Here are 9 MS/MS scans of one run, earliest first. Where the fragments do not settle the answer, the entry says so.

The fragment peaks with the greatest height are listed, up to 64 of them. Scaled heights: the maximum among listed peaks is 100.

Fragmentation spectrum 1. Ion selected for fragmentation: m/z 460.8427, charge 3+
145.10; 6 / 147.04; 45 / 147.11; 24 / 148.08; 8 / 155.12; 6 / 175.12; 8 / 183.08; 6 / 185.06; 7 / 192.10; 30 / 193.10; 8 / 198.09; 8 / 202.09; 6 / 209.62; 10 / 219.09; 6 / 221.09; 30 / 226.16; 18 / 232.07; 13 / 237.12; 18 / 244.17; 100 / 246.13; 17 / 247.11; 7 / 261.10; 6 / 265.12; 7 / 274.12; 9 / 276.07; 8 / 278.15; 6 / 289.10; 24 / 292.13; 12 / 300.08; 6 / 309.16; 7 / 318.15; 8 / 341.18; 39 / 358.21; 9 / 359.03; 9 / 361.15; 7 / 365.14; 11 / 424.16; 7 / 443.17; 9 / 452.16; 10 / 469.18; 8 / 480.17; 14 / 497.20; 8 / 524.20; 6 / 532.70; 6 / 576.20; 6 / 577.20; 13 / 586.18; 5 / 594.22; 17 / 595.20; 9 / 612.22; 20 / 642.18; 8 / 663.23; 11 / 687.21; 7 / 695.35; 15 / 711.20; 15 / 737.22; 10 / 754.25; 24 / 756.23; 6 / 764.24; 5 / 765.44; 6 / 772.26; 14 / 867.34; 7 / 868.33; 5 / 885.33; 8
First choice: YTAC(+57.02)LC(+57.02)DDNPK, carrying an aluminium ion in place of three protons (+23.958 Da) at an undetermined site
Assignment confidence: 90%
Identified fragments: 147.11 -> y1 | 226.16 -> y2-H2O | 232.07 -> internal AC(+57.02) | 237.12 -> a2 | 244.17 -> y2 | 246.13 -> internal C(+57.02)L-CO | 247.11 -> b2-H2O | 265.12 -> b2 | 274.12 -> internal C(+57.02)L | 276.07 -> internal C(+57.02)D | 318.15 -> b3-H2O | 341.18 -> y3-NH3 | 358.21 -> y3 | 443.17 -> y7++ | 480.17 -> y4-NH3 | 497.20 -> y4 | 594.22 -> y5-H2O | 595.20 -> y5-NH3 | 612.22 -> y5 | 754.25 -> y6-H2O | 772.26 -> y6 | 885.33 -> y7

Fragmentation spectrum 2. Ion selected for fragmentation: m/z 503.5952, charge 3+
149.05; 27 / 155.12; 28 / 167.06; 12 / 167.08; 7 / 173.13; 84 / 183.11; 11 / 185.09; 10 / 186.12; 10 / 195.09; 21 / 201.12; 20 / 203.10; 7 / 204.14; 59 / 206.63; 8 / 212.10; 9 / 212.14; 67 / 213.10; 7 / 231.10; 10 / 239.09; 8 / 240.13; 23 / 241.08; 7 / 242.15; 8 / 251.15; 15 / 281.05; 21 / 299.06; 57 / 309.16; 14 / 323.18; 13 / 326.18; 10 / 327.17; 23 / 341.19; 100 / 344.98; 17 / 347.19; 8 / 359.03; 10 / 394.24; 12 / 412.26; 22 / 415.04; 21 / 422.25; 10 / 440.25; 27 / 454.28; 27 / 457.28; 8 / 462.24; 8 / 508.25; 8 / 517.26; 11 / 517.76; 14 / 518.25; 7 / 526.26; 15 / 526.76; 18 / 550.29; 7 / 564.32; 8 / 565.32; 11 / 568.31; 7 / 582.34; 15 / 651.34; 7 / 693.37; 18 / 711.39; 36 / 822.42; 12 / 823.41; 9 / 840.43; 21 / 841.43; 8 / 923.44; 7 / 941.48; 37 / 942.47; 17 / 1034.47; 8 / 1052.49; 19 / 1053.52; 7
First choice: unidentified

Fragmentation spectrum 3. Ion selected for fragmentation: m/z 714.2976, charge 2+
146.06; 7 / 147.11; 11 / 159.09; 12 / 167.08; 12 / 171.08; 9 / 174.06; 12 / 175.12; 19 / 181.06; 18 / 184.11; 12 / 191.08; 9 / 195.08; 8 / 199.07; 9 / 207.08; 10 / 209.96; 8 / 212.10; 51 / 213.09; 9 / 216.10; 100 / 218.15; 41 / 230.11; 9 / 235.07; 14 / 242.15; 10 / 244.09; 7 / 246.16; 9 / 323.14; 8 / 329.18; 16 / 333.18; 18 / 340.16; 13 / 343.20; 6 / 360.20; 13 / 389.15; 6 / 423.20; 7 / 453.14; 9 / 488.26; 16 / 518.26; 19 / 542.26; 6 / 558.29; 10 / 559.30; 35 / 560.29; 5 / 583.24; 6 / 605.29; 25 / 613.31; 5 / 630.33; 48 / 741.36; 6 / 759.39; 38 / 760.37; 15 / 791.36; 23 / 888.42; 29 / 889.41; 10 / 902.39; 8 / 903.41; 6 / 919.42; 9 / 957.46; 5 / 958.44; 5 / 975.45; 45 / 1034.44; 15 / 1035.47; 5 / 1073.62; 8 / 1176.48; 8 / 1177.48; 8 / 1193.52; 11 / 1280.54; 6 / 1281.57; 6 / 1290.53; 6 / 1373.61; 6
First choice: M(+15.99)SW(+31.99)SEEAAQNAR
Assignment confidence: 90%
Identified fragments: 159.09 -> W immonium | 171.08 -> b2-CH4SO | 175.12 -> y1 | 207.08 -> a2 | 235.07 -> b2 | 246.16 -> y2 | 360.20 -> y3 | 453.14 -> b3 | 488.26 -> y4 | 542.26 -> y5-NH3 | 559.30 -> y5 | 613.31 -> y6-NH3 | 630.33 -> y6 | 741.36 -> y7-H2O | 888.42 -> y8 | 975.45 -> y9 | 1176.48 -> y10-NH3 | 1177.48 -> y10-NH3 iso1 | 1193.52 -> y10 | 1280.54 -> y11

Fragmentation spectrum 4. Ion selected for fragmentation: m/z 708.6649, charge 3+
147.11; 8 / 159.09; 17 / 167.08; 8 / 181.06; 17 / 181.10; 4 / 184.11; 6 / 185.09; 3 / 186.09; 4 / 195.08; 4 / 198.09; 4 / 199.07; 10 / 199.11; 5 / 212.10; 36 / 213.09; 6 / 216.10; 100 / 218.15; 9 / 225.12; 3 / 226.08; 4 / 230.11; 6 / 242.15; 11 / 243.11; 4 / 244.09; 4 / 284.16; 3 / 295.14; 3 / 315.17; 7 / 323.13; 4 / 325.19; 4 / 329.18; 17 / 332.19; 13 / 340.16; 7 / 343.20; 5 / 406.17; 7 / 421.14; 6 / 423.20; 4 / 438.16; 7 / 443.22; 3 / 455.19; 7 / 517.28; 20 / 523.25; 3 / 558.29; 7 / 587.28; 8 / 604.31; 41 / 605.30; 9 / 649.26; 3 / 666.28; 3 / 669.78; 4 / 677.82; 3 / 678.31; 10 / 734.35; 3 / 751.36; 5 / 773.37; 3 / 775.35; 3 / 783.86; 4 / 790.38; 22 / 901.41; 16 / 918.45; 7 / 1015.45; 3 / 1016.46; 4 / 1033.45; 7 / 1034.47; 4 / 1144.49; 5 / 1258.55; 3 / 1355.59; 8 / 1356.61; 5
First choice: SQIQTPNPN(-17.03)QDQWSGQNAK
Assignment confidence: 30%
Not ruled out: SQIQTPNPNQ(-17.03)DQWSGQNAK, probability 30%; SQIQTPNPNQDQ(-17.03)WSGQNAK, probability 10%; anything else, probability 30%
Identified fragments for the first candidate: 147.11 -> y1 | 159.09 -> W immonium | 167.08 -> internal PN(-17.03)-CO | 181.10 -> internal TP-H2O | 184.11 -> internal PN-CO | 186.09 -> internal GQ | 195.08 -> internal PN(-17.03) | 198.09 -> b2-H2O | 199.07 -> b2-NH3 | 199.11 -> internal TP | 212.10 -> internal PN | 216.10 -> b2 | 218.15 -> y2 | 226.08 -> internal N(-17.03)Q | 230.11 -> internal QT | 242.15 -> internal QI | 243.11 -> internal QN | 244.09 -> internal QD | 315.17 -> y3-NH3 | 325.19 -> internal IQT-H2O | 329.18 -> b3 | 332.19 -> y3 | 343.20 -> internal IQT | 443.22 -> y4-NH3 | 517.28 -> y5 | 558.29 -> b5 | 587.28 -> y6-NH3 | 604.31 -> y6 | 649.26 -> internal PNPN(-17.03)QD | 669.78 -> y12-NH3++ | 678.31 -> y12++ | 751.36 -> b7-H2O | 773.37 -> y7-NH3 | 783.86 -> y14++ | 790.38 -> y7 | 901.41 -> y8-NH3 | 918.45 -> y8 | 1015.45 -> y9-H2O | 1016.46 -> y9-NH3 | 1033.45 -> y9 | 1144.49 -> y10-NH3 | 1258.55 -> y11 | 1355.59 -> y12

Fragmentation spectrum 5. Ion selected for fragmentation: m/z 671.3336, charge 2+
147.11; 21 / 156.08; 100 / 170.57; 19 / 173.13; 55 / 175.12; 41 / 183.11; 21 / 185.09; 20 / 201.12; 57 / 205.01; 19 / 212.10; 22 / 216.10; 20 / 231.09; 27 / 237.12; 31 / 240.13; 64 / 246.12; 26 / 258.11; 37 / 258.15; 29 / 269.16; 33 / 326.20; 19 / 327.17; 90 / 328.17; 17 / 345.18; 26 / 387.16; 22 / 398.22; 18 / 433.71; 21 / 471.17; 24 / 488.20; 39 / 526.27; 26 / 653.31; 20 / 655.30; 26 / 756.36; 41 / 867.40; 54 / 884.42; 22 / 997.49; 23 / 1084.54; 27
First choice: GSISIQTEEQIH
Assignment confidence: 99%
Identified fragments: 156.08 -> y1 | 173.13 -> internal SI-CO | 183.11 -> internal SI-H2O | 201.12 -> internal SI | 240.13 -> b3-H2O | 258.11 -> internal EQ | 258.15 -> b3 | 269.16 -> y2 | 327.17 -> b4-H2O | 345.18 -> b4 | 387.16 -> internal EEQ | 488.20 -> internal QTEE | 526.27 -> y4 | 655.30 -> y5 | 756.36 -> y6 | 867.40 -> y7-NH3 | 884.42 -> y7 | 997.49 -> y8 | 1084.54 -> y9

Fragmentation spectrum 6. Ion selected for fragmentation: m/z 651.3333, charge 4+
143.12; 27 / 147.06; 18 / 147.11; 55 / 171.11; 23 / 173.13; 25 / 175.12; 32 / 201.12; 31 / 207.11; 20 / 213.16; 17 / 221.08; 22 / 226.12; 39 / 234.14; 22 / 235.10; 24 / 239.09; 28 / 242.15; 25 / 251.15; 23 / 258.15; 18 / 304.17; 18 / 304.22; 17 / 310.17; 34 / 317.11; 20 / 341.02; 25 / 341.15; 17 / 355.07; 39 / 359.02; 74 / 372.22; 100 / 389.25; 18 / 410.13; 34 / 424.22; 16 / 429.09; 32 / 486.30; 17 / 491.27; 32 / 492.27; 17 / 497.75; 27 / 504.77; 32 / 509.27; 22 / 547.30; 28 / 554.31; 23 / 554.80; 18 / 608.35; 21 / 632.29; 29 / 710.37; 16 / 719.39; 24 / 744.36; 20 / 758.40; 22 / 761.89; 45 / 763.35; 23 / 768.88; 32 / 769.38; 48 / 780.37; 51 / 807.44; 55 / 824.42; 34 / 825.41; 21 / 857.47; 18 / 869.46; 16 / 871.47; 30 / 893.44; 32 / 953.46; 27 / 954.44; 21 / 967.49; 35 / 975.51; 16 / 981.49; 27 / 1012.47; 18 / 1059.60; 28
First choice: K(+14.02)LQC(+57.02)VDLHVISNDVC(+57.02)AQVHPQK
Assignment confidence: 65%
Not ruled out: KLQC(+57.02)VD(+14.02)LHVISNDVC(+57.02)AQVHPQK, probability 25%
Identified fragments for the first candidate: 147.11 -> y1 | 258.15 -> y2-NH3 | 317.11 -> internal SND | 372.22 -> y3 | 504.77 -> b8++ | 509.27 -> y4 | 554.31 -> b9++ | 608.35 -> y5 | 719.39 -> y6-NH3 | 744.36 -> b19+++ | 758.40 -> b6 | 768.88 -> b13++ | 769.38 -> b13++ iso1 | 807.44 -> y7 | 871.47 -> b7 | 967.49 -> y8

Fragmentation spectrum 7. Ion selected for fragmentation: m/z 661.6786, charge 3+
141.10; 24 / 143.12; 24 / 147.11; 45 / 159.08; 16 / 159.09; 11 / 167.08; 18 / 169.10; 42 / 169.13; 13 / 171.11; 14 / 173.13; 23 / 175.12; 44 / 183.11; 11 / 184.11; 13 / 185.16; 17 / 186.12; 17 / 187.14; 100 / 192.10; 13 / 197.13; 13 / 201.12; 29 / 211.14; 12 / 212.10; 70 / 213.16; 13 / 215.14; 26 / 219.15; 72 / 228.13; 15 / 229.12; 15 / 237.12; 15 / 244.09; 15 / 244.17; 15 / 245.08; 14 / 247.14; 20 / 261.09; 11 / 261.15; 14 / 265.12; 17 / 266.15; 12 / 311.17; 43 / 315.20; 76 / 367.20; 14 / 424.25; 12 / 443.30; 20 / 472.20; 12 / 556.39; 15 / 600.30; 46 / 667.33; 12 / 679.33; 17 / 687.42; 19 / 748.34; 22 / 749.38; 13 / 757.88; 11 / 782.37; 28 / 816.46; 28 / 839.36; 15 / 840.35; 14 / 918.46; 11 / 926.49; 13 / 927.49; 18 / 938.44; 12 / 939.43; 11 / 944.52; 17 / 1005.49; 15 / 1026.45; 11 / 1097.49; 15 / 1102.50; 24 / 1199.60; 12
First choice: GTPNVLNEDVQEMLKPAK
Assignment confidence: 90%
Identified fragments: 147.11 -> y1 | 159.08 -> b2 | 201.12 -> y2-NH3 | 228.13 -> a3 | 311.17 -> internal PNV | 315.20 -> y3 | 424.25 -> internal PNVL | 443.30 -> y4 | 472.20 -> internal LNED | 556.39 -> y5 | 679.33 -> b7-NH3 | 687.42 -> y6 | 749.38 -> y13-NH3++ | 816.46 -> y7 | 927.49 -> y8-NH3 | 944.52 -> y8

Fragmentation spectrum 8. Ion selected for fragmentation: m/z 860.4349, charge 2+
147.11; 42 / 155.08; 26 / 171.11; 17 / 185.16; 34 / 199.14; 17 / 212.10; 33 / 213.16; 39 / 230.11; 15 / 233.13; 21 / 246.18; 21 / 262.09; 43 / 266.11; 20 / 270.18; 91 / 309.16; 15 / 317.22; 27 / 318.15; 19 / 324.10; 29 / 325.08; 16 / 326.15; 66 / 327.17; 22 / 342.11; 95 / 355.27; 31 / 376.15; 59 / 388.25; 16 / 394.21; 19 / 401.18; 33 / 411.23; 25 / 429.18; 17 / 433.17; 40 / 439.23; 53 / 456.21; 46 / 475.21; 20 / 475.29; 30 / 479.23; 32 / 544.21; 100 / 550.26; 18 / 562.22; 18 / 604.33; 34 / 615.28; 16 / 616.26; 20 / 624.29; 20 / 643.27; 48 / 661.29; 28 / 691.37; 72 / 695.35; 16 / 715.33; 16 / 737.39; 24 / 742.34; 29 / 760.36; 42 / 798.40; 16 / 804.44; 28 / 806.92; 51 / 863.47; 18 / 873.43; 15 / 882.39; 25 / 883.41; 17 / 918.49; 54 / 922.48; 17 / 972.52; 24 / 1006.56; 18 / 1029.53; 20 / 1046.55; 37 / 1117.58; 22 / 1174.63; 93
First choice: VLGLPTQEPALGTTC(+57.02)Y
Assignment confidence: 65%
Not ruled out: anything else, probability 35%
Identified fragments: 185.16 -> a2 | 213.16 -> b2 | 270.18 -> b3 | 309.16 -> internal PTQ-H2O | 324.10 -> y2-H2O | 327.17 -> internal PTQ | 342.11 -> y2 | 456.21 -> internal PTQE | 544.21 -> y4 | 882.39 -> y8 | 918.49 -> b9-NH3 | 1006.56 -> b10

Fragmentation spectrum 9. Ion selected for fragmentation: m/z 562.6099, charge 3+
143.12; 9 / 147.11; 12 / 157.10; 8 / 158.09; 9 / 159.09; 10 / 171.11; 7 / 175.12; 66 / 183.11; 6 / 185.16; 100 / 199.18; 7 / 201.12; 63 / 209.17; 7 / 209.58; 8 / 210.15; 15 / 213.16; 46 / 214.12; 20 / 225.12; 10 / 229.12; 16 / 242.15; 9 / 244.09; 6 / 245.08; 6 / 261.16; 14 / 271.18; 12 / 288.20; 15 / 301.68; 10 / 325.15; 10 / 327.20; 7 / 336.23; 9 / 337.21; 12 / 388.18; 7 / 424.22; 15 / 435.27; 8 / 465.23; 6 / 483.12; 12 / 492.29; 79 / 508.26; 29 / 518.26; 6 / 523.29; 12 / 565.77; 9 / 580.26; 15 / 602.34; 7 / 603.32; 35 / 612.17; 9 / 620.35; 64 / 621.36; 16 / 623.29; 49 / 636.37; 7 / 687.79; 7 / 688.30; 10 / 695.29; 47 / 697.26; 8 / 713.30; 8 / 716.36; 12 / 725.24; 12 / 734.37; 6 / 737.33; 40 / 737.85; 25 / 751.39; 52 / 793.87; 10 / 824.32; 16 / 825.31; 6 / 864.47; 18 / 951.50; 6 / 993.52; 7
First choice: VLVEDDEIMQGFIR, carrying a sodium ion in place of a proton (+21.982 Da) at an undetermined site
Assignment confidence: 90%
Identified fragments: 158.09 -> y1-NH3 | 175.12 -> y1 | 185.16 -> a2 | 201.12 -> internal VE-CO | 213.16 -> b2 | 229.12 -> internal VE | 245.08 -> internal ED | 271.18 -> y2-NH3 | 288.20 -> y2 | 435.27 -> y3 | 492.29 -> y4 | 565.77 -> y9++ | 603.32 -> y5-NH3 | 620.35 -> y5 | 623.29 -> y10++ | 687.79 -> y11++ | 688.30 -> y11++ iso1 | 734.37 -> y6-NH3 | 737.33 -> y12++ | 751.39 -> y6 | 793.87 -> y13++ | 864.47 -> y7 | 993.52 -> y8

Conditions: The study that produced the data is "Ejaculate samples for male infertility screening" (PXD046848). The sample material stems from Homo sapiens. The digestion used trypsin. The mass spectrometer used for acquisition was Q Exactive HF.